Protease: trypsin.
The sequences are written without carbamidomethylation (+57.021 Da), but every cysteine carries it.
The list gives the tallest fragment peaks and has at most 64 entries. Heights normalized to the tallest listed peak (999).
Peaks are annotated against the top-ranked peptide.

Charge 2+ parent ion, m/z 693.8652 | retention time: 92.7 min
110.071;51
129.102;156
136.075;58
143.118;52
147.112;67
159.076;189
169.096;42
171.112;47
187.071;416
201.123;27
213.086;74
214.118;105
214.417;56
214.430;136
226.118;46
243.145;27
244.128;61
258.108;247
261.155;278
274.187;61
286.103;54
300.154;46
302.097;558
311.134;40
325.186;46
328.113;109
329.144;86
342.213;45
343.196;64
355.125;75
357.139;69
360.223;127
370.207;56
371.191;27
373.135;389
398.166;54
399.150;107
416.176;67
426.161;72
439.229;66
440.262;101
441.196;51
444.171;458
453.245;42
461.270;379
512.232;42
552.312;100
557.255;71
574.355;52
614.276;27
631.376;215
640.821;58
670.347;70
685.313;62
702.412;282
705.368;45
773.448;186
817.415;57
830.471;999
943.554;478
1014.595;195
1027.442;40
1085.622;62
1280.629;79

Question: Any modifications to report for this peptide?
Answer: No, there is none to report.

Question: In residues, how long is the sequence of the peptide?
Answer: 15 residues.

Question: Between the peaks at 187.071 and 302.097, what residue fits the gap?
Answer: Measured gap 115.026 versus residue mass 115.027: a match to aspartate (D).

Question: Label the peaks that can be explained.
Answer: 830.471: y9, 302.097: b3, 943.554: y10, 444.171: b5, 187.071: b2, 373.135: b4, 461.270: y4, 702.412: y7, 261.155: y2, 258.108: int(ADA), 631.376: y6, 1014.595: y11, 159.076: a2, 773.448: y8, 129.102: y1-H2O, 360.223: y3, 214.118: int(VN), 329.144: int(ADAA), 355.125: b4-H2O, 426.161: b5-H2O, 557.255: b6, 416.176: a5, 147.112: y1, 343.196: y3-NH3, 1085.622: y12, 685.313: b8, 244.128: y2-NH3, 574.355: y5, 143.118: int(LG-CO), 171.112: int(LG), 342.213: y3-H2O, 371.191: int(DAAL), 201.123: int(TV), 243.145: y2-H2O, 614.276: b7

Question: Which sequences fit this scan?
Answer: DADAALGAAGITVNK
Match confidence: very high
Other possibilities: none close

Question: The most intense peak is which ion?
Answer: The peak at m/z 830.471 belongs to y9, i.e. the last 9 residues (GAAGITVNK), charge 1+.

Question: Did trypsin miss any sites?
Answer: No missed sites.

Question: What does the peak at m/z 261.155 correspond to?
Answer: That's y2 at m/z 261.155, in other words the last 2 residues (NK), charge 1+.

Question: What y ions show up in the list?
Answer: y1, y2, y3, y4, y5, y6, y7, y8, y9, y10, y11 and y12.